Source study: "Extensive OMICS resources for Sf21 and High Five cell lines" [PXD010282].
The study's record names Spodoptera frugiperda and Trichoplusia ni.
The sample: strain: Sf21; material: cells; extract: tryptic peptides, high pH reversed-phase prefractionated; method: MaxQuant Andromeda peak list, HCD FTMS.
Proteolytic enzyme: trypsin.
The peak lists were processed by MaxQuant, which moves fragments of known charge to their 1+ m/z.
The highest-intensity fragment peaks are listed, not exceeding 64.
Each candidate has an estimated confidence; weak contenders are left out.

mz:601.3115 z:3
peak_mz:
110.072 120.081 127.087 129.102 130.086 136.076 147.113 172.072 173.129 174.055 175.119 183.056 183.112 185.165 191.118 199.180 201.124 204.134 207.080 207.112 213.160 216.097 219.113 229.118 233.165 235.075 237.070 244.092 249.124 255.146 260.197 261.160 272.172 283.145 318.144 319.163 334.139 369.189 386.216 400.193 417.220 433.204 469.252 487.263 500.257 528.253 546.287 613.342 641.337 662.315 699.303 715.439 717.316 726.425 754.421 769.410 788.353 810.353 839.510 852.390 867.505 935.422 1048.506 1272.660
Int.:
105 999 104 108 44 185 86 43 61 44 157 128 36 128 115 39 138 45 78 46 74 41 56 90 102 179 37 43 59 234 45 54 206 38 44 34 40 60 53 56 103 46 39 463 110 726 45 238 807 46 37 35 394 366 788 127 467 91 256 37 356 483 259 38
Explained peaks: 120.08 [imm F], 175.12 [y1], 191.12 [internal-FA-CO], 216.10 [internal-TN], 219.11 [internal-FA], 233.17 [internal-IF-CO], 244.09 [internal-EN], 255.15 [y2-NH3], 261.16 [internal-IF], 272.17 [y2], 334.14 [internal-FAD], 369.19 [y3-NH3], 386.22 [y3], 400.19 [b3], 469.25 [y4-H2O], 487.26 [y4], 500.26 [a4], 528.25 [b4], 613.34 [a5], 641.34 [b5], 699.30 [y6-H2O], 717.32 [y6], 726.43 [a6], 754.42 [b6], 788.35 [y7], 839.51 [a7], 867.51 [b7], 935.42 [y8], 1048.51 [y9]
Assignment: RENQLIIFADDTNPR [99%]
Modifications: none | Precursor mass error: +0.4 ppm | Bond coverage: 11 of 14 | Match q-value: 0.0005